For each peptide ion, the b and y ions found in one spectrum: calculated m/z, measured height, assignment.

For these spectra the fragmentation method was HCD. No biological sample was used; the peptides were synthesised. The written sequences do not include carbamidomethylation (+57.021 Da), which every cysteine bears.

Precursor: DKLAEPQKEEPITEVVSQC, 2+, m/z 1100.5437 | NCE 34
[179.048, 100] [y(1)]
[244.129, 27] [b(2)]
[307.107, 50] [y(2)]
[357.213, 26] [b(3)]
[394.139, 74] [y(3)]
[428.250, 28] [b(4)]
[493.208, 19] [y(4)]
[520.275, 2] [b(9)^2+]
[557.293, 65] [b(5)]
[584.796, 4] [b(10)^2+]
[592.276, 8] [y(5)]
[633.322, 8] [b(11)^2+]
[654.346, 3] [b(6)]
[689.864, 9] [b(12)^2+]
[721.319, 2] [y(6)]
[740.388, 13] [b(13)^2+]
[782.404, 11] [b(7)]
[804.909, 41] [b(14)^2+]
[854.444, 27] [b(15)^2+]
[903.978, 9] [b(16)^2+]
[910.499, 8] [b(8)]
[935.450, 2] [y(8)]
[947.494, 2] [b(17)^2+]
[1011.523, 2] [b(18)^2+]
[1032.503, 4] [y(9)]
[1039.542, 9] [b(9)]
[1168.584, 26] [b(10)]
[1378.721, 8] [b(12)]

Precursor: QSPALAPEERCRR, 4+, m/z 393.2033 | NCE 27
[175.119, 17] [y(1)]
[216.098, 6] [b(2)]
[216.455, 2] [y(4)^3+]
[259.470, 15] [y(5)^3+]
[324.180, 2] [y(4)^2+]
[334.835, 44] [y(7)^3+]
[358.514, 19] [y(8)^3+]
[384.188, 4] [b(4)]
[388.701, 27] [y(5)^2+]
[396.208, 15] [y(9)^3+]
[419.888, 17] [y(10)^3+]
[452.238, 30] [y(11)^3+]
[453.222, 4] [y(6)^2+]
[481.249, 3] [y(12)^3+]
[497.272, 4] [b(5)]
[501.749, 100] [y(7)^2+]
[537.267, 48] [y(8)^2+]
[593.809, 37] [y(9)^2+]
[629.328, 31] [y(10)^2+]

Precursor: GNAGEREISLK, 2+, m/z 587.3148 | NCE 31
[147.113, 100] [y(1)]
[172.072, 18] [b(2)]
[243.109, 8] [b(3)]
[260.197, 28] [y(2)]
[347.229, 27] [y(3)]
[457.720, 7] [b(9)^2+]
[460.313, 10] [y(4)]
[466.264, 9] [y(8)^2+]
[501.783, 15] [y(9)^2+]
[514.262, 5] [b(10)^2+]
[558.804, 14] [y(10)^2+]
[714.317, 20] [b(7)]
[745.457, 7] [y(6)]
[827.401, 22] [b(8)]
[914.433, 52] [b(9)]
[931.521, 15] [y(8)]
[1002.558, 9] [y(9)]
[1027.517, 46] [b(10)]

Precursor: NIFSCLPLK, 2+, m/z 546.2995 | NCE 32
[147.113, 7] [y(1)]
[228.134, 23] [b(2)]
[260.197, 3] [y(2)]
[357.250, 57] [y(3)]
[375.203, 4] [b(3)]
[432.736, 1] [y(7)^2+]
[470.334, 7] [y(4)]
[630.364, 9] [y(5)]
[717.396, 32] [y(6)]
[864.465, 100] [y(7)]

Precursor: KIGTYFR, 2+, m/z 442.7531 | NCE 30
[175.119, 7] [y(1)]
[242.186, 3] [b(2)]
[322.187, 1] [y(2)]
[485.251, 4] [y(3)]
[586.298, 4] [y(4)]
[643.320, 100] [y(5)]
[756.404, 57] [y(6)]

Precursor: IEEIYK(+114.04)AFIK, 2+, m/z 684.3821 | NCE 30
[147.113, 22] [y(1)]
[243.134, 100] [b(2)]
[260.197, 12] [y(2)]
[372.177, 78] [b(3)]
[407.265, 14] [y(3)]
[442.255, 9] [y(6)^2+]
[478.302, 29] [y(4)]
[485.261, 9] [b(4)]
[498.797, 6] [y(7)^2+]
[563.319, 5] [y(8)^2+]
[627.840, 11] [y(9)^2+]
[648.324, 4] [b(5)]
[720.440, 39] [y(5)]
[883.504, 100] [y(6)]
[890.462, 4] [b(6)]
[961.499, 5] [b(7)]
[996.588, 45] [y(7)]
[1108.567, 6] [b(8)]
[1125.630, 80] [y(8)]
[1221.651, 2] [b(9)]
[1254.673, 21] [y(9)]

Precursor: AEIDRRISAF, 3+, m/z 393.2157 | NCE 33
[166.086, 58] [y(1)]
[201.087, 19] [b(2)]
[237.123, 8] [y(2)]
[371.204, 15] [b(6)^2+]
[375.224, 71] [y(6)^2+]
[427.746, 5] [b(7)^2+]
[432.738, 12] [y(7)^2+]
[471.262, 51] [b(8)^2+]
[489.280, 100] [y(8)^2+]
[506.780, 7] [b(9)^2+]
[553.801, 87] [y(9)^2+]
[593.341, 7] [y(5)]
[854.484, 2] [b(7)]
[941.516, 2] [b(8)]

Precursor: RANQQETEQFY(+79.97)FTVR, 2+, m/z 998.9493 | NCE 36
[175.119, 100] [y(1)]
[228.146, 10] [b(2)]
[274.187, 9] [y(2)]
[342.188, 12] [b(3)]
[375.235, 11] [y(3)]
[522.303, 9] [y(4)]
[598.306, 10] [b(5)]
[616.786, 11] [b(10)^2+]
[727.348, 32] [b(6)]
[765.333, 10] [y(5)]
[828.396, 10] [b(7)]
[912.402, 25] [y(6)]
[957.438, 47] [b(8)]
[1040.460, 10] [y(7)]
[1085.497, 40] [b(9)]
[1232.565, 32] [b(10)]
[1270.550, 12] [y(9)]

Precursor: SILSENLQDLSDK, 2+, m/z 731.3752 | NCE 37
[147.113, 12] [y(1)]
[201.123, 100] [b(2)]
[262.140, 15] [y(2)]
[314.207, 10] [b(3)]
[349.172, 36] [y(3)]
[401.239, 2] [b(4)]
[462.256, 35] [y(4)]
[530.282, 1] [b(5)]
[577.283, 40] [y(5)]
[644.325, 1] [b(6)]
[705.341, 25] [y(6)]
[757.409, 1] [b(7)]
[818.425, 20] [y(7)]
[932.468, 25] [y(8)]
[1061.511, 15] [y(9)]
[1148.543, 42] [y(10)]
[1261.627, 19] [y(11)]

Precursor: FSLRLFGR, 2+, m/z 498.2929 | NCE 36
[175.119, 55] [y(1)]
[232.140, 22] [y(2)]
[235.108, 36] [b(2)]
[324.701, 9] [y(5)^2+]
[379.209, 44] [y(3)]
[381.243, 20] [y(6)^2+]
[424.759, 16] [y(7)^2+]
[492.293, 100] [y(4)]
[504.293, 31] [b(4)]
[617.377, 12] [b(5)]
[648.394, 2] [y(5)]
[764.445, 15] [b(6)]
[821.467, 25] [b(7)]